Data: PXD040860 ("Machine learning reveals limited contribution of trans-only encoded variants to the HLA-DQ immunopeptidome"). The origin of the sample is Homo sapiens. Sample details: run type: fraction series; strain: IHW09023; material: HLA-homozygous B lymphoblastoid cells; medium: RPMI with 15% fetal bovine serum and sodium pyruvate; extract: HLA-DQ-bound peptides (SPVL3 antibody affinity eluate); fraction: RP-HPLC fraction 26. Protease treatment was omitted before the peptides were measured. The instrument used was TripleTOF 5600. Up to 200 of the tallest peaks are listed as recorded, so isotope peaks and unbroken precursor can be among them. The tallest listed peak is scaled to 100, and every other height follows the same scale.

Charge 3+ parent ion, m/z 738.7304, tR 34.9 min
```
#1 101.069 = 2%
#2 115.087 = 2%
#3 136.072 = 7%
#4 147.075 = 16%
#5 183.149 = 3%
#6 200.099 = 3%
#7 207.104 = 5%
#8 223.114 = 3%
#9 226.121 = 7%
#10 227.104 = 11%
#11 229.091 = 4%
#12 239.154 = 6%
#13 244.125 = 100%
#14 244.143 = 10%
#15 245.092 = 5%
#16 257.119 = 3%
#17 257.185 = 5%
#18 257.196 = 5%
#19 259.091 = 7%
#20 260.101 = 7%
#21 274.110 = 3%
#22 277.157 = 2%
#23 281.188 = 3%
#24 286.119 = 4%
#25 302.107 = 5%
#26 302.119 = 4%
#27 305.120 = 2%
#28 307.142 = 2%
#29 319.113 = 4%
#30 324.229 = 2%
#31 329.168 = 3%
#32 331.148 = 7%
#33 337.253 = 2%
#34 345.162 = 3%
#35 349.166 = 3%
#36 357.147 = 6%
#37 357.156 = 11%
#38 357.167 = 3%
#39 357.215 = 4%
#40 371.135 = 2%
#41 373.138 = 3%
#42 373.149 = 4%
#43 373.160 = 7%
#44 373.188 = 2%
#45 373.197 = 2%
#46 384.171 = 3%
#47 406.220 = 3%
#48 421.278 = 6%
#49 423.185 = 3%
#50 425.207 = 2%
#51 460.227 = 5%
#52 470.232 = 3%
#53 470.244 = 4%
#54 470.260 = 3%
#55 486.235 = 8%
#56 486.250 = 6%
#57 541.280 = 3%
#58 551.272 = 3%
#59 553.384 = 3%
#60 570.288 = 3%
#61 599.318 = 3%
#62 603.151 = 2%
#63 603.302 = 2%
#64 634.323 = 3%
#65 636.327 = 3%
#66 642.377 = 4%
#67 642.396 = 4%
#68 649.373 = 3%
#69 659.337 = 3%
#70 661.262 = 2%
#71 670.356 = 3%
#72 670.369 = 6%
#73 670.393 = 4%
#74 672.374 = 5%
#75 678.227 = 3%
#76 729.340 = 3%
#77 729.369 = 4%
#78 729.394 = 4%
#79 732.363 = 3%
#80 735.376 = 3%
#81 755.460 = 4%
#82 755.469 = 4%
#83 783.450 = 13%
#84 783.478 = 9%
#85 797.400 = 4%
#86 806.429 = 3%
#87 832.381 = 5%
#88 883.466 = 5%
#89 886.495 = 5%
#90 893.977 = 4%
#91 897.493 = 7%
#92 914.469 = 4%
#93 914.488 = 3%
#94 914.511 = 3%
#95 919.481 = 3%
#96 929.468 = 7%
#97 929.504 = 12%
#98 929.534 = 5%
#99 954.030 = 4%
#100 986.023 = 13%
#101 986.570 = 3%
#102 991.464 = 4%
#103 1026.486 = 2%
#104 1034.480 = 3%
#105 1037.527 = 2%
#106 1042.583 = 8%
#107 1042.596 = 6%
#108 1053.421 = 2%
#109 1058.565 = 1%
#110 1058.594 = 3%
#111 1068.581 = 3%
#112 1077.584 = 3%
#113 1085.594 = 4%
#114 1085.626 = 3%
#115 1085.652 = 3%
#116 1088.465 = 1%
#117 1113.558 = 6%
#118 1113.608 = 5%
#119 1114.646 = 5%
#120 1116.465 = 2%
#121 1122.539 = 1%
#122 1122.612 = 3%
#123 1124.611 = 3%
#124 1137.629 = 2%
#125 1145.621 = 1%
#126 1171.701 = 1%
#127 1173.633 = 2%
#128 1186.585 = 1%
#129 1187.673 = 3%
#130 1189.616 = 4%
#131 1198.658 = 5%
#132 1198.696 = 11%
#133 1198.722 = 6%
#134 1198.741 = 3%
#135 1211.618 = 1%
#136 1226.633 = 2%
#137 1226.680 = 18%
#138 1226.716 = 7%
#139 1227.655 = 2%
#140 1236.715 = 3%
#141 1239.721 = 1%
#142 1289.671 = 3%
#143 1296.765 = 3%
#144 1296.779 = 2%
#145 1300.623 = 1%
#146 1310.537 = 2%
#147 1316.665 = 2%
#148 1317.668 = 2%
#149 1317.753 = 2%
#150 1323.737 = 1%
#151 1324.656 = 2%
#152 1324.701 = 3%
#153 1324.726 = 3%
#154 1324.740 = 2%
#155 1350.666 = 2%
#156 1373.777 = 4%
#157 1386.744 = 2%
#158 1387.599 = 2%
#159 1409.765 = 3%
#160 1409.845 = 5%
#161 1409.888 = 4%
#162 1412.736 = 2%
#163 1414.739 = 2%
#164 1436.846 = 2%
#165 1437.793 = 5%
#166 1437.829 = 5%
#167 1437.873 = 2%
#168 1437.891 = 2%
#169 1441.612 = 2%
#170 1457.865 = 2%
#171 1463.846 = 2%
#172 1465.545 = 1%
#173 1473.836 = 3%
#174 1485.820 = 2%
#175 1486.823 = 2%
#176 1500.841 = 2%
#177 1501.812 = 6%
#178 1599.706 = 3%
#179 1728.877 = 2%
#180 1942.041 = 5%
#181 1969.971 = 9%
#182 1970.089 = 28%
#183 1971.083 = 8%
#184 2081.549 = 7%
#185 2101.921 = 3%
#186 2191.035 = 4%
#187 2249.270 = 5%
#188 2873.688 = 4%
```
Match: KM[Oxidation]RMATPLLMQALPMGALPQ
Estimated probability: 30%
Not ruled out: KMRMATPLLM[Oxidation]QALPMGALPQ - 30%; KMRM[Oxidation]ATPLLMQALPMGALPQ - 25%
Localization is not certain.
Precursor neutral mass: 2213.169 Da
Labelled peaks for the first candidate:
| m/z | ion |
|---|---|
| 101.069 | imm. Q |
| 147.075 | y1 |
| 226.121 | y2-H2O |
| 227.104 | y2-NH3 |
| 244.125 | y2 |
| 286.119 | int. PMG |
| 324.229 | int. PLL |
| 331.148 | int. MQA |
| 357.156 | int. PMGA |
| 357.215 | y3 |
| 373.188 | int. LMQ |
| 470.244 | int. PMGAL |
| 634.323 | b5 |
| 659.337 | b11 2+ |
| 735.376 | b6 |
| 893.977 | b16 2+ |
| 897.493 | y9 |
| 929.468 | b17 2+ |
| 986.023 | b18 2+ |
| 1058.594 | b9 |
| 1189.616 | b10 |
| 1300.623 | b11-NH3 |
| 1317.668 | b11 |
| 1324.726 | b12-CH4SO |
| 1437.829 | b13-CH4SO |
| 1473.836 | a13 |
| 1501.812 | b13 |